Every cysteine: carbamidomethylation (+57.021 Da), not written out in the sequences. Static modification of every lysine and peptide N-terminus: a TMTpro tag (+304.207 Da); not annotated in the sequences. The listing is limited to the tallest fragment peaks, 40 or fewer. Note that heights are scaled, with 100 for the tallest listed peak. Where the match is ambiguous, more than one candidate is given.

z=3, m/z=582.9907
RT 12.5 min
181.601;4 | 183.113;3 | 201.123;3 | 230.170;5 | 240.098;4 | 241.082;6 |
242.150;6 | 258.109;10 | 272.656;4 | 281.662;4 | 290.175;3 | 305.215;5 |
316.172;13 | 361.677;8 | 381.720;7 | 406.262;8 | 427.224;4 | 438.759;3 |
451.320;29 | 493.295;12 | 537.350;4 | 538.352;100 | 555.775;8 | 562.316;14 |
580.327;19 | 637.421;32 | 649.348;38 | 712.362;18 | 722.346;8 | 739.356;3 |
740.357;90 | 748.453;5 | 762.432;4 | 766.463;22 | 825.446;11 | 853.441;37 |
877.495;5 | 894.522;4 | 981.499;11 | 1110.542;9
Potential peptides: {"TSSCLQEVSK": 0.99}
Modified residues: only the fixed ones
Mass error: +1.4 ppm
Intensity explained: 80%
Bond coverage: 9 of 9
Measured neutral mass: 1745.950 Da
Residues whose order the peaks leave open: none
Fragment assignments:
  240.098 internal-QE-H2O
  242.150 internal-LQ
  258.109 internal-QE
  305.215 tag ion
  406.262 b1
  438.759 y5-H2O^2
  451.320 y1
  493.295 b2
  538.352 y2
  562.316 b3-H2O
  580.327 b3
  637.421 y3
  712.362 a4
  722.346 b4-H2O
  740.357 b4
  748.453 y4-H2O
  766.463 y4
  825.446 a5
  853.441 b5
  877.495 y5-NH3
  894.522 y5
  981.499 b6
  1110.542 b7

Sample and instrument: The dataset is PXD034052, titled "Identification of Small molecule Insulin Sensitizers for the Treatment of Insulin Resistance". The sample derives from Mus musculus. Reduction, alkylation, SP3 cleanup, trypsin/Lys-C digestion, TMTpro-16plex labelling, pooling, basic pH reverse-phase fractionation (24 fractions, 12 analysed), stage-tip desalting, LC-MS/MS on Orbitrap Eclipse. Recorded for this sample: multiplex: pooled TMTpro-16plex channels of mixed experimental conditions. Enzyme: trypsin. Data were collected with HCD fragmentation on Orbitrap Eclipse.